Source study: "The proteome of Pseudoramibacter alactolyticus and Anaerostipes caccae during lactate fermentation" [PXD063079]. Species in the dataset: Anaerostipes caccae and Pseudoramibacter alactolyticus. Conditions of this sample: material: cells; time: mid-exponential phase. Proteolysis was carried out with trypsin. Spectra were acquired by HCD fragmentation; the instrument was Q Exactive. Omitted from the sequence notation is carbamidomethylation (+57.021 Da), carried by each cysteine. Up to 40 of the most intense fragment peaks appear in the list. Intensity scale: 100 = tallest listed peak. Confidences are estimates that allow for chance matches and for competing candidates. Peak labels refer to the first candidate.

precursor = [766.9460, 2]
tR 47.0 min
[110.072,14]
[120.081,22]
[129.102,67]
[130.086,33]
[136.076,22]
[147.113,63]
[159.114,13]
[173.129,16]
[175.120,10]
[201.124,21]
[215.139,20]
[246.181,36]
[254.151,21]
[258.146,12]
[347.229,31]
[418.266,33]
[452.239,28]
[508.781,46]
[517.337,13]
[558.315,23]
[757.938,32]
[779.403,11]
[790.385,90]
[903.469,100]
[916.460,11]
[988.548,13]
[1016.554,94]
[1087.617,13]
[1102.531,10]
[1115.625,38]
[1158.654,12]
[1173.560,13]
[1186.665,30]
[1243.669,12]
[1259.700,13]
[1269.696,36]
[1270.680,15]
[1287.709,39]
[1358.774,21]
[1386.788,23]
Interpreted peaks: y1 at 147.113, y2 at 246.181, y3 at 347.229, y4 at 418.266, y5 at 517.337, b7 at 790.385, b8 at 903.469, b8²⁺ at 452.239, b9 at 1016.554, b9²⁺ at 508.781, b10 at 1115.625, b10²⁺ at 558.315, b11 at 1186.665, b12 at 1287.709, b13 at 1386.788, y1-H2O at 129.102, y1-NH3 at 130.086, y13-H2O at 1358.774, b12-H2O at 1269.696, b12-NH3 at 1270.680, p-H2O²⁺ at 757.938, internal TV-CO at 173.129, internal TV at 201.124, Imm-Y at 136.076
Peptide candidates: {"RYANIGDIIVATVK": "99%"}
Mods: none; Elemental formula: C69H117N19O20; Precursor mass error: +3.4 ppm; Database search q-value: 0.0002; Source protein: Large ribosomal subunit protein uL14 (rplN, B0MGU7); Protein's organism: Anaerostipes caccae; Observed mass: 1531.877 Da; Order taken from the database: R1-D7